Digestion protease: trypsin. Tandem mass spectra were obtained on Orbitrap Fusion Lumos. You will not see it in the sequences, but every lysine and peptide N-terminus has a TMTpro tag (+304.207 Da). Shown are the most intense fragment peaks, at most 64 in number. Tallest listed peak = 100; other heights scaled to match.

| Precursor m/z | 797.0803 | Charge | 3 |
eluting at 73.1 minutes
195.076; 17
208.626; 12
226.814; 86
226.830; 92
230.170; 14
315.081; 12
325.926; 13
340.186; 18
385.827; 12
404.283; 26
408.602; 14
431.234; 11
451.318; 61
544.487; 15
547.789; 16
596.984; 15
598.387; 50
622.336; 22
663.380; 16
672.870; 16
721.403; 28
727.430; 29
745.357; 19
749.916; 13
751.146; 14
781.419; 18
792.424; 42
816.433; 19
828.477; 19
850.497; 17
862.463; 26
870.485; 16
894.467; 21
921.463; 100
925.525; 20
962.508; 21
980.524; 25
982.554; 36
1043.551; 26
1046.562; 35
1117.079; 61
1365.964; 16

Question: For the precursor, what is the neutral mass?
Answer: The expression (m/z − 1.00728) × 3 evaluates to 2388.219 Da.

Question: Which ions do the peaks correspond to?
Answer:
| m/z | ion |
|---|---|
| 340.186 | internal EPL |
| 404.283 | b1 |
| 451.318 | y1 |
| 598.387 | y2 |
| 663.380 | b4 |
| 727.430 | y3 |
| 792.424 | b5 |
| 828.477 | y4 |
| 921.463 | b6 |
| 925.525 | y5 |
| 982.554 | y6 |

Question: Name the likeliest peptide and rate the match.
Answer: VMAGEEPLEM(ox)GPTEFK (99%)

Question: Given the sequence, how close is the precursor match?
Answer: The mass error is -0.5 ppm, as the calculated m/z is 797.0807.

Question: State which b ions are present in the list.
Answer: b1, b4, b5 and b6.

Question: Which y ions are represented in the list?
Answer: y1, y2, y3, y4, y5 and y6.

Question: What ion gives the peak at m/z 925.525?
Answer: For m/z 925.525, the assignment is y5: the last 5 residues (PTEFK), charge 1+.